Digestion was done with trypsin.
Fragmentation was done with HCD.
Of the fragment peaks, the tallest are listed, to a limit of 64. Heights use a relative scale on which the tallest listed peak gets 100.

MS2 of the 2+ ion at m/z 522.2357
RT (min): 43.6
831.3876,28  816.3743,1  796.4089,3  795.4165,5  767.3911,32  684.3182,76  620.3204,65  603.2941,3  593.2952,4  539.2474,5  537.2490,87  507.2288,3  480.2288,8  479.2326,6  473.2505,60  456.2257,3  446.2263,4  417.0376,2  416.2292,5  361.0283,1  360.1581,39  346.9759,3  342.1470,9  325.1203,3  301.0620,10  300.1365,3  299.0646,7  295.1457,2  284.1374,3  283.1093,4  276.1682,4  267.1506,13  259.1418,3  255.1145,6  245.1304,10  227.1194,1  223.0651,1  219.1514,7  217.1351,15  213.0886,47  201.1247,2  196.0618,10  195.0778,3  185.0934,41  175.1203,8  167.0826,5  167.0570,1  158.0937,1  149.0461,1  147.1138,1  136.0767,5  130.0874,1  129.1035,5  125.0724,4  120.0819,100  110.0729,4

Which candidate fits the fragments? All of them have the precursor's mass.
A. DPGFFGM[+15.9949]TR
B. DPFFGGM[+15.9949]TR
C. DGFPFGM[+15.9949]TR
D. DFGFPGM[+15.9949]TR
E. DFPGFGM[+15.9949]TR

Option B. Compare the matched b and y ions: 5 for A, 9 for B, 3 for C, 3 for D and 5 for E.

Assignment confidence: 99%
Peak assignments:
| m/z | ion |
|---|---|
| 120.08 | immonium F |
| 537.25 | y(5) |
| 684.32 | y(6) |
| 620.32 | y(6)-CH4SO |
| 473.25 | y(5)-CH4SO |
| 213.09 | b(2) |
| 185.09 | a(2) |
| 360.16 | b(3) |
| 767.39 | y(7)-CH4SO |
| 831.39 | y(7) |
| 217.14 | internal PF-CO |
| 267.15 | internal FF-CO |
| 245.13 | internal PF |
| 342.15 | b(3)-H2O |
| 175.12 | y(1) |
| 480.23 | y(4) |
| 479.23 | a(4) |
| 416.23 | y(4)-CH4SO |
| 276.17 | y(2) |
| 507.23 | b(4) |
| 195.08 | b(2)-H2O |
| 259.14 | y(2)-NH3 |
| 295.15 | internal FF |
| 158.09 | y(1)-NH3 |